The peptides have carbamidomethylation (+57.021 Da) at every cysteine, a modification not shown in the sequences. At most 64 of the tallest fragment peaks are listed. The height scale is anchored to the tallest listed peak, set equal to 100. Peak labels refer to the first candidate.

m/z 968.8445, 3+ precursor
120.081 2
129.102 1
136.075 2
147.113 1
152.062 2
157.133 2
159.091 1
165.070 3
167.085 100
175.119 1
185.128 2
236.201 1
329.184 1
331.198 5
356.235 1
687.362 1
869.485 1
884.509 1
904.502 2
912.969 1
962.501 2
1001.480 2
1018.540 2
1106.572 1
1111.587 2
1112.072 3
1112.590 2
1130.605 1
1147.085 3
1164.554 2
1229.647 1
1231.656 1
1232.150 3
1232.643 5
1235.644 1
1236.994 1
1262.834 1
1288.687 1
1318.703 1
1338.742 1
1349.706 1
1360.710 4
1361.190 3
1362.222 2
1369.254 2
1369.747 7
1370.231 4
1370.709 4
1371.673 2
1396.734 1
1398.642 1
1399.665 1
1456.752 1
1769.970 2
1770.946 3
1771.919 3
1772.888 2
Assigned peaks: 147.113 (y1 +K); 331.198 (y3 +PS); 1398.642 (y12); 1018.540 (y18^2); 1111.587 (y19^2 +W); 1147.085 (y20^2 +A); 1232.150 (y22^2 +GL); 1288.687 (y23^2 +L); 1360.710 (y25^2 +SG); 185.128 (b2 +IA); 329.184 (b4 +SG); 869.485 (b9); 129.102 (y1-H2O); 1370.709 (b26-H2O^2); 157.133 (a2); 136.075 (immonium Y); 159.091 (immonium W); 1232.643 (y22^2 isotope)
Rank 1: IASGLGLAWIVGRVLYAYGYYTGEPSK (fairly confident)
Elemental formula: C138H206N32O37
Theoretical neutral mass: 2903.5222 Da
Precursor error: -3.6 ppm
Intensity explained: 18%
Cleavages seen: 9 of 26
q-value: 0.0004
From protein: Glutathione S-transferase 3, mitochondrial (MGST3, O14880)
Organism: Homo sapiens
Measured neutral mass: 2903.512 Da

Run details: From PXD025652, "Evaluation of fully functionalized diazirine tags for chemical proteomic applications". The material is from Homo sapiens. Protein cleavage by trypsin. Setup: Orbitrap Fusion Lumos, HCD.